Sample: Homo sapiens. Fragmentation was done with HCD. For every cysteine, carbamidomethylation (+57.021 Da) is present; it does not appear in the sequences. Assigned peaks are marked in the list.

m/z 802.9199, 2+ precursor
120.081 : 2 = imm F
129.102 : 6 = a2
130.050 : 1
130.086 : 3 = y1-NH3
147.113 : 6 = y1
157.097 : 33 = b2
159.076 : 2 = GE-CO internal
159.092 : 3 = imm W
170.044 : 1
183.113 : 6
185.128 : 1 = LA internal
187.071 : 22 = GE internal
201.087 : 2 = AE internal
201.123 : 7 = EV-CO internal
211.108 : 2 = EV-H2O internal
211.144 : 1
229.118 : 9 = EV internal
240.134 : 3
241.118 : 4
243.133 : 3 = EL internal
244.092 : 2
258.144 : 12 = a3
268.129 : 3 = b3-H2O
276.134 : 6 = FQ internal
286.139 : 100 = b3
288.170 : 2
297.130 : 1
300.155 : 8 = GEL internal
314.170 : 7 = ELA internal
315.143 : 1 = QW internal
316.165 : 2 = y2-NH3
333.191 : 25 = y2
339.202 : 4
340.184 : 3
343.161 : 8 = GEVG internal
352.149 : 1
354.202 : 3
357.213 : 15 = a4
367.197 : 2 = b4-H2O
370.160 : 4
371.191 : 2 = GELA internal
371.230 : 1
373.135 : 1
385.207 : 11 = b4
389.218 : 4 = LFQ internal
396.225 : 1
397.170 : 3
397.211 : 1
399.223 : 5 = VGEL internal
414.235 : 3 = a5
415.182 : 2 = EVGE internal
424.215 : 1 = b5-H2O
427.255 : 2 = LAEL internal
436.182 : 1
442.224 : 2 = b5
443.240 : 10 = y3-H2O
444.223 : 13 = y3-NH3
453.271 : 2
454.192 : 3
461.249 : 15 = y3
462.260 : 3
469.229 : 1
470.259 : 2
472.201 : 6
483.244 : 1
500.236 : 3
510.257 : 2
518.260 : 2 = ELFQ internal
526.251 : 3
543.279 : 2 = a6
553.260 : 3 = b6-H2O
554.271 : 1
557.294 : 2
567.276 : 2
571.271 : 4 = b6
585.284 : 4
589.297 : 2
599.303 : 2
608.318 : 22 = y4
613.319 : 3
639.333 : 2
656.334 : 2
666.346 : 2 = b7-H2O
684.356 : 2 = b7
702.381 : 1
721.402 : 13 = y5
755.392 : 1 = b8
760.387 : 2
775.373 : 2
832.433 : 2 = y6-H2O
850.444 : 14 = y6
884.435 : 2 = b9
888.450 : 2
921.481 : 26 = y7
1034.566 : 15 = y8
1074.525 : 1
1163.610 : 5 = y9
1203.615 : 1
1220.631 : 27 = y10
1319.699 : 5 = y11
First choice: VGEVGELAELFQWK
P(correct): 99%
Could also be: none found
PTMs: none | Chemical formula: C75H113N17O22 | Calculated monoisotopic mass: 1603.8246 Da | Bonds covered: 12 of 13 | From protein: dCTP pyrophosphatase 1 (DCTPP1, Q9H773) | Location: 61-74 | Neutral mass: 1603.825 Da | Residues whose order the peaks leave open: V1-G2